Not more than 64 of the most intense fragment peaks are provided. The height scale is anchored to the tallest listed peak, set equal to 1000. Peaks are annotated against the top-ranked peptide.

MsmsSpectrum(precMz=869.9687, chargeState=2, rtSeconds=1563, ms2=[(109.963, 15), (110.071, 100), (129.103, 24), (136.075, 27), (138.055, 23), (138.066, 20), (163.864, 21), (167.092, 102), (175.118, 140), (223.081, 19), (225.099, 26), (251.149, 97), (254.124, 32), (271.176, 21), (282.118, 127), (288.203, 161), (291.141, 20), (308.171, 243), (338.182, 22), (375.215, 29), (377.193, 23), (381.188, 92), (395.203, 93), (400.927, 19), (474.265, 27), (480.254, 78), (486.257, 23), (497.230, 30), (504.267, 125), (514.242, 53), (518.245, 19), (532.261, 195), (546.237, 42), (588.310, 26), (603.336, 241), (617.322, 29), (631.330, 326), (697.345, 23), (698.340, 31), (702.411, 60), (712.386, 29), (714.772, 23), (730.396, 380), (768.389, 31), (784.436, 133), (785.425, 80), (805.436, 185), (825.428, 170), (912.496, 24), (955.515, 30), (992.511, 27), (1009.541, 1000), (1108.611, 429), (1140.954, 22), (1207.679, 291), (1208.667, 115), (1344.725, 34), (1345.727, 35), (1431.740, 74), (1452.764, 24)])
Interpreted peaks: 175.12 y1 +R | 288.20 y2 +I | 474.27 y4 +GE | 588.31 y5 +N | 784.44 y7 +PV | 912.50 y8 +Q | 1009.54 y9 +P | 1108.61 y10 +V | 1207.68 y11 +V | 1344.73 y12 +H | 308.17 b2 +[Carbamidomethyl]-LH | 395.20 b3 +S | 532.26 b4 +H | 631.33 b5 +V | 730.40 b6 +V | 955.52 b8 +PQ | 271.18 y2-NH3 | 992.51 y9-NH3 | 377.19 b3-H2O | 712.39 b6-H2O | 504.27 a4 | 603.34 a5 | 225.10 internal-HS | 110.07 immonium H | 1345.73 y12 iso1
Potential peptides:
  [Carbamidomethyl]-LHSHVVPQPVNGEIR	tentative
  LH[Carbamidomethyl]SHVVPQPVNGEIR	speculative
Neutral mass: 1737.923 Da

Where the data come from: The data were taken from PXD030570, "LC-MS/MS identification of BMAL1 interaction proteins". Species sampled: Homo sapiens. The digesting enzyme was trypsin. The peptide ions were fragmented by HCD; the mass spectrometer was Q Exactive.